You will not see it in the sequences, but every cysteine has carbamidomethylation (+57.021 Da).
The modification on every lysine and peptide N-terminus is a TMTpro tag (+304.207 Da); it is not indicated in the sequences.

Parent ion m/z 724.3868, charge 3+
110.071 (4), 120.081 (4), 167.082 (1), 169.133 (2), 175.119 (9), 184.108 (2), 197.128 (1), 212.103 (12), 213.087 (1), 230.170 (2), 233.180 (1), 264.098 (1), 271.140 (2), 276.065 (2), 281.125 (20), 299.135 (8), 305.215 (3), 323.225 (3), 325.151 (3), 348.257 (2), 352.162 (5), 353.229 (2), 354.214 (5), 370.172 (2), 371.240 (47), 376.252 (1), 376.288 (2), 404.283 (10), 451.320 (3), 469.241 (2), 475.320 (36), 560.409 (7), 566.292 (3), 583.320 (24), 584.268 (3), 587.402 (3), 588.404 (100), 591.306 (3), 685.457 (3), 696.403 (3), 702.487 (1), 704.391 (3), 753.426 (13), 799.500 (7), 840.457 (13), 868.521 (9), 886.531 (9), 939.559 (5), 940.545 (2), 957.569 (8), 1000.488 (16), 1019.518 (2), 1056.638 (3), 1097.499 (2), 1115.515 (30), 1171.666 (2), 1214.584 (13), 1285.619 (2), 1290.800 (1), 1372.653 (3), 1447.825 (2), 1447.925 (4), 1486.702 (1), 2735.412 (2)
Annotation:
175.119 → y1 +R
371.240 → y3 +PV
583.320 → y5 +PD
696.403 → y6 +L
753.426 → y7 +G
840.457 → y8 +S
1000.488 → y9 +C
1115.515 → y10 +D
1214.584 → y11 +V
1285.619 → y12 +A
1372.653 → y13 +S
1486.702 → y14 +N
404.283 → b1 +V
475.320 → b2 +A
588.404 → b3 +I
685.457 → b4 +P
799.500 → b5 +N
886.531 → b6 +S
957.569 → b7 +A
1056.638 → b8 +V
1171.666 → b9 +D
353.229 → y3-H2O
354.214 → y3-NH3
469.241 → y4-NH3
566.292 → y5-NH3
1097.499 → y10-H2O
868.521 → b6-H2O
939.559 → b7-H2O
940.545 → b7-NH3
376.288 → a1
560.409 → a3
169.133 → PV-CO internal
184.108 → PN-CO internal
197.128 → PV internal
212.103 → PN internal
213.087 → PD internal
276.065 → DC internal
281.125 → PNS-H2O internal
299.135 → PNS internal
370.172 → PNSA internal
584.268 → PNSAVD internal
305.215 → whole tag
Sequence: VAIPNSAVDCSGLPDPVR - very strong
PTMs: only the fixed ones | Precursor error: +0.4 ppm | Matched intensity: 89% | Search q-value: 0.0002 | Protein match: Similar to RIKEN cDNA 9330182L06 (Predicted), isoform CRA_a (Elapor2, A6K224) | Position in protein: 81-98 | Organism: Rattus norvegicus

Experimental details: Organism(s): Rattus norvegicus. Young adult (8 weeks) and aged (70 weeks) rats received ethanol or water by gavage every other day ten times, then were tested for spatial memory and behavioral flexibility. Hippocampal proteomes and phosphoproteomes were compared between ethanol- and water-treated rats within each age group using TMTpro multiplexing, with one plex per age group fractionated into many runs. Experimental condition: material: hippocampus; time: aged (70 weeks old at start); tmt mix: ethanol gavage and water gavage rats; fraction: 24. Digest: trypsin. For these measurements the instrument was Q Exactive HF.